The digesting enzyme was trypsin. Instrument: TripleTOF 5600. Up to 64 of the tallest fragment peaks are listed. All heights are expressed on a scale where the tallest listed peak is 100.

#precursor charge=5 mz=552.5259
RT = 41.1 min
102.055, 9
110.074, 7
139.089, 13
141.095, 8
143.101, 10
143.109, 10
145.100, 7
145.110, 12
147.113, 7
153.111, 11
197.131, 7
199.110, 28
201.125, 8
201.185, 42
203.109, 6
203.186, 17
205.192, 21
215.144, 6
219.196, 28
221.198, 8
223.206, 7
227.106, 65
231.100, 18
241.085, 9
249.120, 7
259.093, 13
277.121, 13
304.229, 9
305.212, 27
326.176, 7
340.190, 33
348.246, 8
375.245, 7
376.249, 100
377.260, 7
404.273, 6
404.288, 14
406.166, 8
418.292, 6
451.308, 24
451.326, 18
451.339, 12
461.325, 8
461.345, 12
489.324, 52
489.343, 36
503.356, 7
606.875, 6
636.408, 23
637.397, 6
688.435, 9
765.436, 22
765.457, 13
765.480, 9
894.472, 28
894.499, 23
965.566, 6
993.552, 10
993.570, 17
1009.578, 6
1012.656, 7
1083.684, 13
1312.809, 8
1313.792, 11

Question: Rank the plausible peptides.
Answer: [iTRAQ8plex]-ALFEEVPELLTEAEK[iTRAQ8plex]K[iTRAQ8plex], probability 99%

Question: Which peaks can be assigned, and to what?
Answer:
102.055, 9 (E immonium)
110.074, 7 (unknown)
139.089, 13 (unknown)
141.095, 8 (unknown)
143.101, 10 (unknown)
143.109, 10 (unknown)
145.100, 7 (unknown)
145.110, 12 (unknown)
147.113, 7 (unknown)
153.111, 11 (unknown)
197.131, 7 (unknown)
199.110, 28 (unknown)
201.125, 8 (unknown)
201.185, 42 (unknown)
203.109, 6 (unknown)
203.186, 17 (unknown)
205.192, 21 (unknown)
215.144, 6 (unknown)
219.196, 28 (unknown)
221.198, 8 (unknown)
223.206, 7 (unknown)
227.106, 65 (unknown)
231.100, 18 (unknown)
241.085, 9 (unknown)
249.120, 7 (unknown)
259.093, 13 (unknown)
277.121, 13 (unknown)
304.229, 9 (unknown)
305.212, 27 (cleaved tag)
326.176, 7 (unknown)
340.190, 33 (unknown)
348.246, 8 (unknown)
375.245, 7 (unknown)
376.249, 100 (b1)
377.260, 7 (unknown)
404.273, 6 (unknown)
404.288, 14 (unknown)
406.166, 8 (unknown)
418.292, 6 (unknown)
451.308, 24 (unknown)
451.326, 18 (y1)
451.339, 12 (unknown)
461.325, 8 (unknown)
461.345, 12 (a2)
489.324, 52 (unknown)
489.343, 36 (b2)
503.356, 7 (unknown)
606.875, 6 (y5 2+)
636.408, 23 (b3)
637.397, 6 (unknown)
688.435, 9 (unknown)
765.436, 22 (b4)
765.457, 13 (unknown)
765.480, 9 (unknown)
894.472, 28 (unknown)
894.499, 23 (b5)
965.566, 6 (a6)
993.552, 10 (b6)
993.570, 17 (unknown)
1009.578, 6 (unknown)
1012.656, 7 (y3)
1083.684, 13 (y4)
1312.809, 8 (unknown)
1313.792, 11 (y6)